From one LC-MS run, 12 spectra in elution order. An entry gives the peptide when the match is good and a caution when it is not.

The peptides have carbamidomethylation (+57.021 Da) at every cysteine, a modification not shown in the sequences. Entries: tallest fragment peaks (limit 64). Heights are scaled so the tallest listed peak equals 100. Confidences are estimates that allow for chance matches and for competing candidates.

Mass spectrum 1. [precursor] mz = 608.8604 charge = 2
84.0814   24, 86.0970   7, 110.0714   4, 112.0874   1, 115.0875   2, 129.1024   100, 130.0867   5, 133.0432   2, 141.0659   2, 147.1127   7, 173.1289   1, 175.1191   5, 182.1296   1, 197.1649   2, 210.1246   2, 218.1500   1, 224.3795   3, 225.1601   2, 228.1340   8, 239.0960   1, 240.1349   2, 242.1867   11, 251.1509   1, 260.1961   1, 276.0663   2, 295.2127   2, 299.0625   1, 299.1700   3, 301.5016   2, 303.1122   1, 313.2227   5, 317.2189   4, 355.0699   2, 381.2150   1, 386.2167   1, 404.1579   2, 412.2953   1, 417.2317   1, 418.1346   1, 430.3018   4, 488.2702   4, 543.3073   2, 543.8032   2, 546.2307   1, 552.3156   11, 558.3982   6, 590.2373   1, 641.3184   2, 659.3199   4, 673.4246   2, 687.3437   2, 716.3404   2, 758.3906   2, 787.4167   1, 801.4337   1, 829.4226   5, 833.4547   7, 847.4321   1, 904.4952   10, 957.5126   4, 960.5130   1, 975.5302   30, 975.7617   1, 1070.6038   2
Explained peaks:
- y1 +K, 147.1127
- y2 +L, 260.1961
- y3 +G, 317.2189
- y4 +L, 430.3018
- y5 +K, 558.3982
- y6 +D, 673.4246
- y7 +C, 833.4547
- y7^2, 417.2317
- y8 +A, 904.4952
- y9 +A, 975.5302
- y9^2, 488.2702
- y10^2 +K, 552.3156
- b2 +LK, 242.1867
- b3 +A, 313.2227
- b6 +ACD, 659.3199
- b7 +K, 787.4167
- b9 +LG, 957.5126
- b10 +L, 1070.6038
- y1-18, 129.1024
- y1-17, 130.0867
- y4-18, 412.2953
- y10-18^2, 543.3073
- y10-17^2, 543.8032
- b2-17, 225.1601
- b3-18, 295.2127
- internal-CD, 276.0663
- internal-AAC, 303.1122
- internal-CDK, 404.1579
- immonium K-17, 84.0814
- immonium L/I, 86.0970
- immonium C(cam), 133.0432
Ranked matches:
  LKAACDKLGLK (almost certain)
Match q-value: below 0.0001
Stretches of unproven order: none

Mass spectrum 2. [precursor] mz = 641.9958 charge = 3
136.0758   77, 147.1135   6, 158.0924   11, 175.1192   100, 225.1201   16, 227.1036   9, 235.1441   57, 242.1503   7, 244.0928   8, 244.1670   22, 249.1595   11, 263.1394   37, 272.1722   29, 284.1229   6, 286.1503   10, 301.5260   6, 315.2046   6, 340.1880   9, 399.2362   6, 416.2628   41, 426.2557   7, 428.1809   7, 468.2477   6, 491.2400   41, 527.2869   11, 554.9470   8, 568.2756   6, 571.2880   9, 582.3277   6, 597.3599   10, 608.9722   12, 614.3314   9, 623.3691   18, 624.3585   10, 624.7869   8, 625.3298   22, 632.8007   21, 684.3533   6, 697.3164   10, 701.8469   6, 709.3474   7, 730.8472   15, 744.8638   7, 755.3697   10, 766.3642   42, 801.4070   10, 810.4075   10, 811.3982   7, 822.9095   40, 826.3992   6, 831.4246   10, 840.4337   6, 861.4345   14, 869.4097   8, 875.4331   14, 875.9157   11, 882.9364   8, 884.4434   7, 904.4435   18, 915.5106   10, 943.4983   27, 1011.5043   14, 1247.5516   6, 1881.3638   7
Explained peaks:
- y1 +R, 175.1192
- y4 +TYE, 568.2756
- y5 +E, 697.3164
- y7^2 +QR, 491.2400
- y10^2 +PGE, 632.8007
- y14^2, 831.4246
- y15^3 +Y, 608.9722
- b2 +VY, 263.1394
- b9, 943.4983
- b11^2 +QR, 614.3314
- b15^2, 875.4331
- y1-17, 158.0924
- y2-18, 286.1503
- y11-18^2, 701.8469
- y12-17^2, 730.8472
- y13-17^2, 766.3642
- y14-17^2, 822.9095
- y15-17^2, 904.4435
- a2, 235.1441
- a9, 915.5106
- internal-LAG, 242.1503
- internal-PGE, 284.1229
- immonium Y, 136.0758
Ranked matches:
  VYLAGRPGEQRETYER (highly likely)
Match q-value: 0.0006
Stretches of unproven order: L3-R6, P7-E9, Q10-R11, T13-E15

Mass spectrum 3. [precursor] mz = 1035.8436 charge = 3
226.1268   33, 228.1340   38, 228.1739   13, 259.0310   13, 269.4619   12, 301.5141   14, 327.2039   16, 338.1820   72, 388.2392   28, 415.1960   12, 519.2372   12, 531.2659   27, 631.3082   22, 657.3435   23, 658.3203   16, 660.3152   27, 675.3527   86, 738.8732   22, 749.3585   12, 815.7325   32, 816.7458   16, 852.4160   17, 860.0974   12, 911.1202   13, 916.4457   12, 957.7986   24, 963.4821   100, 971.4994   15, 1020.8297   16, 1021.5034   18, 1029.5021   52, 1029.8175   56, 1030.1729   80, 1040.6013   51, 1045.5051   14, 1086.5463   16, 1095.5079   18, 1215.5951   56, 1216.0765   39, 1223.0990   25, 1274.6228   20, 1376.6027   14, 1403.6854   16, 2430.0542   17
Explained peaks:
- y2 +YR, 338.1820
- y5 +LSH, 675.3527
- y9, 1021.5034
- y16^2, 916.4457
- b6, 749.3585
- b11, 1274.6228
- b22^2, 1216.0765
- y5-18, 657.3435
- y5-17, 658.3203
- b5-18, 660.3152
- prec-18^3, 1029.8175
- prec-17^3, 1030.1729
Ranked matches:
  YYLHTAPEDLADRDPVDIFGAALSHYR (about even)

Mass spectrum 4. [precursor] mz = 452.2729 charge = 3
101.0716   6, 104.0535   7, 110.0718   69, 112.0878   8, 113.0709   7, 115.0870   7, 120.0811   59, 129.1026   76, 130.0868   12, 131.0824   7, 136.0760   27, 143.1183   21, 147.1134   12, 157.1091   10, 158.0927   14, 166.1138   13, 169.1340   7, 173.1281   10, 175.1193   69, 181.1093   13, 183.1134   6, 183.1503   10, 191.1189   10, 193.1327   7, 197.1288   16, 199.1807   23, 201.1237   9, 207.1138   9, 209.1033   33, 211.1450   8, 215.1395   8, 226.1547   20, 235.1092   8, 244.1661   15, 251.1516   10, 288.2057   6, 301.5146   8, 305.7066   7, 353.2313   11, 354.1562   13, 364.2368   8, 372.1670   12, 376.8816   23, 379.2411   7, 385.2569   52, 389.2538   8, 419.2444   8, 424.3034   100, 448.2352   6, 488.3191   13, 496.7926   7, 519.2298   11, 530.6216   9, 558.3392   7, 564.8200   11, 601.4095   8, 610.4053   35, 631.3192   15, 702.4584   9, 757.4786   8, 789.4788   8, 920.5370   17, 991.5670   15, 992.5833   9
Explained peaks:
- y1 +R, 175.1193
- y2 +L, 288.2057
- y3 +P, 385.2569
- y3^2, 193.1327
- y5 +PK, 610.4053
- y5^2, 305.7066
- y6 +F, 757.4786
- y6^2, 379.2411
- y7 +Y, 920.5370
- y8 +A, 991.5670
- y9^2 +H, 564.8200
- y9^3, 376.8816
- b3 +LLH, 364.2368
- y1-18, 157.1091
- y1-17, 158.0927
- a2, 199.1807
- internal-HAY, 372.1670
- immonium H, 110.0718
- immonium R-17, 112.0878
- immonium F, 120.0811
- immonium Y, 136.0760
Ranked matches:
  LLHAYFPKPLR (almost certain)
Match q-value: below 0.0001
Stretches of unproven order: P7-K8

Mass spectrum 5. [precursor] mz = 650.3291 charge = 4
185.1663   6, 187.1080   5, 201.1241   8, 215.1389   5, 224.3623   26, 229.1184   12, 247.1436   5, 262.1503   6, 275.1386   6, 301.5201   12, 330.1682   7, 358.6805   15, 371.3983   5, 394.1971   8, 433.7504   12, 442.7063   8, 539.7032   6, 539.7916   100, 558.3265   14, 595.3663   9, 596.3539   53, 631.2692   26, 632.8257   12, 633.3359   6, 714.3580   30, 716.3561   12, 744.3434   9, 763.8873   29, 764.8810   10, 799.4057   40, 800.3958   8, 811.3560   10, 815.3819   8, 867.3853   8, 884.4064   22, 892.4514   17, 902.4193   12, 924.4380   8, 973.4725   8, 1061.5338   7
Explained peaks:
- y5, 595.3663
- y7^2 +RD, 433.7504
- y9^2 +PD, 539.7916
- y11^2 +AD, 632.8257
- y12^2 +Y, 714.3580
- y13^2 +V, 763.8873
- y14^2 +A, 799.4057
- y16^2 +SV, 892.4514
- b6, 631.2692
- b7 +I, 744.3434
- b8 +A, 815.3819
- b9 +S, 902.4193
- y9-17, 1061.5338
- b9-18, 884.4064
- b9-18^2, 442.7063
- internal-SV, 187.1080
Ranked matches:
  ACRDAGIASVAVYADPDRDALHVR (highly likely)
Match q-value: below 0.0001
Stretches of unproven order: A1-G6, A14-D15, P16-D17, R18-D19, A20-R24

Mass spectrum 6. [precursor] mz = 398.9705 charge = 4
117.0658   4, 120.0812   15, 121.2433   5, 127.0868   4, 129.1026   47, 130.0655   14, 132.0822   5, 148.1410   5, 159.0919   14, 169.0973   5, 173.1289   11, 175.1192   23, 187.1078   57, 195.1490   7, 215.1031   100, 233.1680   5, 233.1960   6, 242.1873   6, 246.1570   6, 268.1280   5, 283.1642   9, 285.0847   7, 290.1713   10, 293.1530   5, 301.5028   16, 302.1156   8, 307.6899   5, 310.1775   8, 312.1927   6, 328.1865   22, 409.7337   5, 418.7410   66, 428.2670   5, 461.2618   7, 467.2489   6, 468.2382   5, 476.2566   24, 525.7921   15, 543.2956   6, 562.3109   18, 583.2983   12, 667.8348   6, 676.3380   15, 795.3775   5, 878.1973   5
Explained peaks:
- y1 +R, 175.1192
- y4^2 +TFR, 290.1713
- y7^2 +GSL, 418.7410
- y8^2 +D, 476.2566
- y9^2 +V, 525.7921
- y10^2 +D, 583.2983
- y11^2 +W, 676.3380
- b2 +IK, 242.1873
- b3 +W, 428.2670
- b4 +D, 543.2956
- y3-17, 461.2618
- y4-17, 562.3109
- y7-18^2, 409.7337
- y8-18^2, 467.2489
- y11-17^2, 667.8348
- immonium F, 120.0812
- immonium W, 159.0919
Ranked matches:
  IKWDVDGSLTFRR (almost certain)
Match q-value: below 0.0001
Stretches of unproven order: I1-K2, G7-L9, T10-R12

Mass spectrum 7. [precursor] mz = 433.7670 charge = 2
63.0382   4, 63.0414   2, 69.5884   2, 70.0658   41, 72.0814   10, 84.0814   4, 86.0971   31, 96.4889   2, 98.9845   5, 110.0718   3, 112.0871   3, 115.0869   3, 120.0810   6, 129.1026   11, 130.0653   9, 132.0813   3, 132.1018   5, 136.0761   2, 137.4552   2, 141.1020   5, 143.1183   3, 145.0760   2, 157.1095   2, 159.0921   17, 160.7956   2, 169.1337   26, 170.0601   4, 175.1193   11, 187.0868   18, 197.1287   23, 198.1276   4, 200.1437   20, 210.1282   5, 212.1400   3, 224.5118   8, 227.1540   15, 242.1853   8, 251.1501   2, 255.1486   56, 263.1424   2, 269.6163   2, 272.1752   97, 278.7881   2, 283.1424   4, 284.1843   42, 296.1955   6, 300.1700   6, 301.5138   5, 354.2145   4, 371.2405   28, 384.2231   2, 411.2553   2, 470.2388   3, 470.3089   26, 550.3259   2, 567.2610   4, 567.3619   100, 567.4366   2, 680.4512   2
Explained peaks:
- y1 +R, 175.1193
- y2 +P, 272.1752
- y3 +V, 371.2405
- y4 +V, 470.3089
- y5 +P, 567.3619
- y5^2, 284.1843
- y6 +I, 680.4512
- b2 +WI, 300.1700
- y1-18, 157.1095
- y2-17, 255.1486
- y3-17, 354.2145
- internal-PV-28, 169.1337
- internal-PV, 197.1287
- internal-PVV, 296.1955
- immonium P, 70.0658
- immonium V, 72.0814
- immonium L/I, 86.0971
- immonium R-17, 112.0871
- immonium W, 159.0921
Ranked matches:
  WIPVVPR (almost certain)
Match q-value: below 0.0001
Stretches of unproven order: none

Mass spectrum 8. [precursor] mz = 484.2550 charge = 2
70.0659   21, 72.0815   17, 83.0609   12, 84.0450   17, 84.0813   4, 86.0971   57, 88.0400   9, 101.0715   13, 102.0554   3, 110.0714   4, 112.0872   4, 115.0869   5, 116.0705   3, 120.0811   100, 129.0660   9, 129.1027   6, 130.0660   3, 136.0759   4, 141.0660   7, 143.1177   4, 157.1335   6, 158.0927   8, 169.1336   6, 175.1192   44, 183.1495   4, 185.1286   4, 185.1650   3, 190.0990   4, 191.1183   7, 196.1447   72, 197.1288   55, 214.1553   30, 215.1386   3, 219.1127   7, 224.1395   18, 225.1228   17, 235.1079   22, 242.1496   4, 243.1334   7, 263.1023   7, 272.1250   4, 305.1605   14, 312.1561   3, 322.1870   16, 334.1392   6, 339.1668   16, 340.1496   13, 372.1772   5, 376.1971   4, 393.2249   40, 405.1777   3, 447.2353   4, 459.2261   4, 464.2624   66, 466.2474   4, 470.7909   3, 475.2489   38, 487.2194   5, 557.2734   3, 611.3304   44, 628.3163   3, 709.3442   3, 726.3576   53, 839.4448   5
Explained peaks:
- y1 +R, 175.1192
- y2 +F, 322.1870
- y3 +A, 393.2249
- y4 +A, 464.2624
- y5 +F, 611.3304
- y6 +D, 726.3576
- y7 +L, 839.4448
- b2 +QL, 242.1496
- y1-17, 158.0927
- y2-17, 305.1605
- y3-17, 376.1971
- y4-17, 447.2353
- b2-18, 224.1395
- b2-17, 225.1228
- b3-18, 339.1668
- b3-17, 340.1496
- b4-17, 487.2194
- b5-18, 557.2734
- a1, 101.0715
- a2, 214.1553
- prec-18^2, 475.2489
- internal-FA-28, 191.1183
- internal-FA, 219.1127
- internal-DF-28, 235.1079
- internal-DF, 263.1023
- internal-DFA, 334.1392
- internal-DFAA, 405.1777
- immonium Q-17, 84.0450
- immonium L/I, 86.0971
- immonium D, 88.0400
- immonium R-17, 112.0872
- immonium F, 120.0811
Ranked matches:
  QLDFAAFR (almost certain)
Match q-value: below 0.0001
Stretches of unproven order: none

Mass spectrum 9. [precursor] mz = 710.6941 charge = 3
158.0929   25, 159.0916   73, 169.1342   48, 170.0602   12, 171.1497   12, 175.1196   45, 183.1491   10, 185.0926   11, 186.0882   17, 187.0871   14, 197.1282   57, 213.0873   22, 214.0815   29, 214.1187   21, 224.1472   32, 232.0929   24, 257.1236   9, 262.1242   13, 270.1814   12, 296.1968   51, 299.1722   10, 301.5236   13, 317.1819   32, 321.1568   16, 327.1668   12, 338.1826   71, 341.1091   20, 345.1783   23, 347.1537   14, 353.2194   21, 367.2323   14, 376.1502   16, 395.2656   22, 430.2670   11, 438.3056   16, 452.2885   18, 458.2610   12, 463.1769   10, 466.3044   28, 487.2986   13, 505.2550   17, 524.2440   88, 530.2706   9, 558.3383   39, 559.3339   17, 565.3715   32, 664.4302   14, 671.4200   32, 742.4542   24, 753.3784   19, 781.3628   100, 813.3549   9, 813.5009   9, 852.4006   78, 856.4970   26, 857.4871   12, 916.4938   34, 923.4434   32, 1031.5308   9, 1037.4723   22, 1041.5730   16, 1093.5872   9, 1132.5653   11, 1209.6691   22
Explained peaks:
- y1 +R, 175.1196
- y2 +Y, 338.1826
- y4 +GE, 524.2440
- y6 +AW, 781.3628
- y7 +A, 852.4006
- y8 +A, 923.4434
- y9 +N, 1037.4723
- b3 +VGL, 270.1814
- b4 +P, 367.2323
- b5 +V, 466.3044
- b6 +V, 565.3715
- b7 +V, 664.4302
- b11, 1093.5872
- y1-17, 158.0929
- y2-17, 321.1568
- y5-17^2, 347.1537
- a5, 438.3056
- internal-PV-28, 169.1342
- internal-AN, 186.0882
- internal-PV, 197.1282
- internal-AAA, 214.1187
- internal-ANA, 257.1236
- internal-PVV, 296.1968
- internal-PVVV, 395.2656
- immonium W, 159.0916
Ranked matches:
  VGLPVVVENDANAAAWGEYR (almost certain)
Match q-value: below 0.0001
Stretches of unproven order: V1-L3, E8-A11, A15-W16, G17-E18

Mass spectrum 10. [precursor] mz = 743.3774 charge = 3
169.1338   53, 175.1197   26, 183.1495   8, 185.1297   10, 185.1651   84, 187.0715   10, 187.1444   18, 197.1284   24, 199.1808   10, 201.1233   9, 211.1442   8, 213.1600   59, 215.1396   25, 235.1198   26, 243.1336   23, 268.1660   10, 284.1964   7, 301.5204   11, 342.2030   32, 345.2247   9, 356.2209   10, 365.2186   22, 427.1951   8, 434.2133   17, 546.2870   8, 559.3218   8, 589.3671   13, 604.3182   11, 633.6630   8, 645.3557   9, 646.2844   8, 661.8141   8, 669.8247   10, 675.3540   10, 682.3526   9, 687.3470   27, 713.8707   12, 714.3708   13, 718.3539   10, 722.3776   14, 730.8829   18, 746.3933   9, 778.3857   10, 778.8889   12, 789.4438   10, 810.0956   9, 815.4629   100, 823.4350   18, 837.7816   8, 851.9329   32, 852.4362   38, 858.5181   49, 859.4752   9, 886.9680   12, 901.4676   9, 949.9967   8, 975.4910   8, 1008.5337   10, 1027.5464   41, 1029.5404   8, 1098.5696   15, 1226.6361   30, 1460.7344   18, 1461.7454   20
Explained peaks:
- y3 +FAK, 365.2186
- y7, 789.4438
- y13^2, 713.8707
- y14^2 +E, 778.3857
- y15^2 +F, 851.9329
- y16^2 +V, 901.4676
- y17^2 +P, 949.9967
- y17^3, 633.6630
- b4, 427.1951
- y2-17, 201.1233
- y13^2 M+1, 714.3708
- y14^2 M+1, 778.8889
- y15^2 M+1, 852.4362
Ranked matches:
  (-17.03)-QFAPVFEGASERHPDLVFAK (highly likely)
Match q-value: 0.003
Stretches of unproven order: Q1-A3, G8-H13, P14-V17, F18-K20
Likely also present: VLELAAGLPHGAAPDPETLLSR (3+, m/z 743.08): y1 175.1197, b2 213.1600, b3 342.2030, y5 589.3671, y7 815.4629, y10 1098.5696, y12 1226.6361

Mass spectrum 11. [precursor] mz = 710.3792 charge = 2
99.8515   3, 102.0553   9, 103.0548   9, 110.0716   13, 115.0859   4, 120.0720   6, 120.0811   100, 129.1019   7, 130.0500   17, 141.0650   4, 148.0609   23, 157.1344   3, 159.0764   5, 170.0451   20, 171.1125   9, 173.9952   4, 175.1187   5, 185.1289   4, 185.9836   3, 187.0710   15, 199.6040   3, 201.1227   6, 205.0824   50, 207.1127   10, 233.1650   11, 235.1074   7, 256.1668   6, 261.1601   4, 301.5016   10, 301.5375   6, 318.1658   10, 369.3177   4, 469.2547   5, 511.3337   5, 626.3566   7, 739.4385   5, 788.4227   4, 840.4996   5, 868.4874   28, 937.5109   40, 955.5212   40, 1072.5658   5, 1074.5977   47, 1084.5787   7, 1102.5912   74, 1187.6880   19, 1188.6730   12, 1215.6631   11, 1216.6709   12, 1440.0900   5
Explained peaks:
- y1 +E, 148.0609
- y2 +G, 205.0824
- y3 +I, 318.1658
- b3 +AAI, 256.1668
- b5 +VR, 511.3337
- b6 +D, 626.3566
- b7 +L, 739.4385
- b8 +E, 868.4874
- b9 +S, 955.5212
- b10 +F, 1102.5912
- b11 +I, 1215.6631
- y1-18, 130.0500
- y2-18, 187.0710
- b9-18, 937.5109
- b9-18^2, 469.2547
- b10-18, 1084.5787
- a2, 115.0859
- a10, 1074.5977
- internal-AI-28, 157.1344
- internal-IG, 171.1125
- internal-AI, 185.1289
- internal-SF-28, 207.1127
- internal-FI-28, 233.1650
- internal-SF, 235.1074
- internal-FI, 261.1601
- immonium E, 102.0553
- immonium F, 120.0811
- b11 M+1, 1216.6709
Ranked matches:
  AAIVRDLESFIGE (almost certain)
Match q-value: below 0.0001
Stretches of unproven order: A1-I3, V4-R5

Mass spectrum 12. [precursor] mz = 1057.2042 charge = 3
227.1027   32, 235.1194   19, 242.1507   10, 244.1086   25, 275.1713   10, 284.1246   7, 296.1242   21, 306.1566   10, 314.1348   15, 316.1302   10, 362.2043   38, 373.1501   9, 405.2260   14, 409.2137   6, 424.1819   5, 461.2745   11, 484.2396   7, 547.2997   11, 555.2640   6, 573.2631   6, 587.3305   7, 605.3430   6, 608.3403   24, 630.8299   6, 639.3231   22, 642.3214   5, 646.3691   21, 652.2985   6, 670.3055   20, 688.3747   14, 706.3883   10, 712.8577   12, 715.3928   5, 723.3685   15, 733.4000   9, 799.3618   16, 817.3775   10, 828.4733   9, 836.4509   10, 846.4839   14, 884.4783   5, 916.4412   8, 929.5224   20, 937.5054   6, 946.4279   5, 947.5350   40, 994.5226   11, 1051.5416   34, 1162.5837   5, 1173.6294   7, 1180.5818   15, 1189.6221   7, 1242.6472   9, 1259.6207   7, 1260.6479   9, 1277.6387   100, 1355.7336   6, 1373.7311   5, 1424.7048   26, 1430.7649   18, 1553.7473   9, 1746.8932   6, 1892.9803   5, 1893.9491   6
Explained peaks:
- y3 +AGK, 275.1713
- y4 +S, 362.2043
- y5 +V, 461.2745
- y6 +F, 608.3403
- y7 +D, 723.3685
- y8 +L, 836.4509
- y9 +T, 937.5054
- y10 +G, 994.5226
- y11 +G, 1051.5416
- y12 +E, 1180.5818
- y13 +P, 1277.6387
- y13^2, 639.3231
- y14 +F, 1424.7048
- y14^2, 712.8577
- y15 +E, 1553.7473
- b2 +IQ, 242.1507
- b5 +PHA, 547.2997
- b6 +V, 646.3691
- b7 +S, 733.4000
- b8 +L, 846.4839
- b9 +T, 947.5350
- b11 +PE, 1173.6294
- b12 +S, 1260.6479
- b12^2, 630.8299
- b13 +L, 1373.7311
- b14 +G, 1430.7649
- y12-18, 1162.5837
- y13-18, 1259.6207
- b7-18, 715.3928
- b8-18, 828.4733
- b9-18, 929.5224
- b12-18, 1242.6472
- b13-18, 1355.7336
- internal-PE, 227.1027
- internal-PH, 235.1194
- internal-GW, 244.1086
- internal-PEG, 284.1246
- internal-PES-18, 296.1242
- internal-PHA, 306.1566
- internal-PES, 314.1348
- internal-WE, 316.1302
- internal-GWE, 373.1501
- internal-PHAV, 405.2260
- internal-PESLG, 484.2396
- internal-PHAVSL, 605.3430
Ranked matches:
  IQPHAVSLTPESLGWEFPEGGTLDFVSAGK (almost certain)
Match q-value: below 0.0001
Stretches of unproven order: I1-Q2, P3-A5, P10-E11, A28-K30

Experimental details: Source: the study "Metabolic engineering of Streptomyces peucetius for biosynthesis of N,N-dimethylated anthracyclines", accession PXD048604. The sample under study is from Streptomyces peucetius subsp. caesius. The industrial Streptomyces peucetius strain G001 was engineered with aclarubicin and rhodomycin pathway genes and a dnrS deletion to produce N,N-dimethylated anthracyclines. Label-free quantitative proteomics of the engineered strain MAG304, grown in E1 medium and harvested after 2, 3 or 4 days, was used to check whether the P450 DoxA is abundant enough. Proteins were cut into peptides with trypsin. Instrument and fragmentation method: Q Exactive HF, HCD.